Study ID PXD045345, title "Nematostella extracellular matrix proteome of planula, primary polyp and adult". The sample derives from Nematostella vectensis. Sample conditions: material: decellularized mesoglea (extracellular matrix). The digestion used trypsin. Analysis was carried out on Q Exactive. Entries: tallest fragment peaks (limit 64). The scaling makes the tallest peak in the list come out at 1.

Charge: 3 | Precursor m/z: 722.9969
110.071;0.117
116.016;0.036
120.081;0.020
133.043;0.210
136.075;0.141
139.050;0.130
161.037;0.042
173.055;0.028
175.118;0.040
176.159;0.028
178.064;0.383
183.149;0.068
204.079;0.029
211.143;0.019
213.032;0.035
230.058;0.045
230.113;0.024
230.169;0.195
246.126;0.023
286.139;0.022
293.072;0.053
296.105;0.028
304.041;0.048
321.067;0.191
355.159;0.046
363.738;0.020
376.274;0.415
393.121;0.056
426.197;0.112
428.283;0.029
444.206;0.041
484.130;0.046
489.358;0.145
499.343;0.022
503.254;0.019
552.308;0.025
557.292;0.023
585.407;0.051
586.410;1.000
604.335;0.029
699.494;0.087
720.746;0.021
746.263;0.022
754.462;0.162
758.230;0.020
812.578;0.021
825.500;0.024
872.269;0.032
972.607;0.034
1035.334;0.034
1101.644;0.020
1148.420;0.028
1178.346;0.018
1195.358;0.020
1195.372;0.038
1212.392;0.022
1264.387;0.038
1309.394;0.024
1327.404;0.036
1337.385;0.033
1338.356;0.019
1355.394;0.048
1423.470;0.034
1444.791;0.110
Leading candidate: C[Carbamidomethyl]C[Carbamidomethyl]YNGC[Carbamidomethyl]NHEC[Carbamidomethyl]LIPIK[TMT6plex]
Reliability: secure
Theoretical neutral mass: 2165.9682 Da | Share of listed intensity explained: 59% | Backbone bonds with an ion: 9 of 14 | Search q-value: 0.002 | From protein: WAP domain-containing protein (NEMVEDRAFT_v1g113727, A7SCV5) | Position in protein: 93-107 | Observed mass: 2165.969 Da
Peak annotations:
  110.071 immonium H
  133.043 a1
  136.075 immonium Y
  183.149 internal-IP-CO
  211.143 internal-IP
  230.169 intact tag
  293.072 a2
  321.067 b2
  376.274 y1
  484.130 b3
  489.358 y2
  586.410 y3
  699.494 y4
  812.578 y5
  972.607 y6
  1101.644 y7
  1178.346 b9-NH3
  1195.372 b9
  1327.404 a10
  1337.385 b10-H2O
  1355.394 b10